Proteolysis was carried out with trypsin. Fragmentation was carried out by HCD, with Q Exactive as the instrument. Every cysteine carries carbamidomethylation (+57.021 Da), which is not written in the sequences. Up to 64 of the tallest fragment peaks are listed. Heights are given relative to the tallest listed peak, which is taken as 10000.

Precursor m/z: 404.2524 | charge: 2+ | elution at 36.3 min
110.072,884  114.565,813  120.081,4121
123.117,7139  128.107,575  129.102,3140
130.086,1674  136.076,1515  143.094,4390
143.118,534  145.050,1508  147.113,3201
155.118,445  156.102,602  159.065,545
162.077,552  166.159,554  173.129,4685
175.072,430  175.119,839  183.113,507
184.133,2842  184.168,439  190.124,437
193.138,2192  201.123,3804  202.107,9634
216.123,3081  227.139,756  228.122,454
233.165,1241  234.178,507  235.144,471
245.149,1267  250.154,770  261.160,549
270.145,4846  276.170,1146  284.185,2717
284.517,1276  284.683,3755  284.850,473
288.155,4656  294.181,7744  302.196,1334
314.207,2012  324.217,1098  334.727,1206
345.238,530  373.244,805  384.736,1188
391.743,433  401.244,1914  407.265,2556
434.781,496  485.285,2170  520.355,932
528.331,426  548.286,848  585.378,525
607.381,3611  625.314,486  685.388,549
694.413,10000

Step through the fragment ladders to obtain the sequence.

For the precursor at m/z 404.2524 in charge state 2+, the neutral mass is 806.490 Da.

y-ion ladder, read starting at the C-terminus, from H2O plus a proton (19.018):
y1 147.113: +128.095 = K
y2 294.181: +147.068 = F
y3 407.265: +113.084 = L/I
y4 520.355: +113.090 = L/I
y5 607.381: +87.026 = S
y6 694.413: +87.032 = S
Final y -> MH+: 113.08 = L/I

Stepping through the b ions from the N-terminus, beginning from a proton (1.007):
b2 201.123: +200.116 = a gap consistent with L/I + S, or T + V
b3 288.155: +87.032 = S

LSSILFK is the matched peptide, and its calculated mass is 806.490 Da. The mass differences alone cannot distinguish L from I.

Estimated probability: 99%
Ion assignments: 694.413 [y6] | 294.181 [y2] | 270.145 [b3-H2O] | 173.129 [a2] | 288.155 [b3] | 120.081 [imm. F] | 201.123 [b2] | 607.381 [y5] | 147.113 [y1] | 129.102 [y1-H2O] | 407.265 [y3] | 314.207 [int(SIL)] | 130.086 [y1-NH3] | 233.165 [int(LF-CO)] | 276.170 [y2-H2O] | 520.355 [y4] | 261.160 [int(LF)] | 183.113 [b2-H2O] | 175.072 [int(SS)]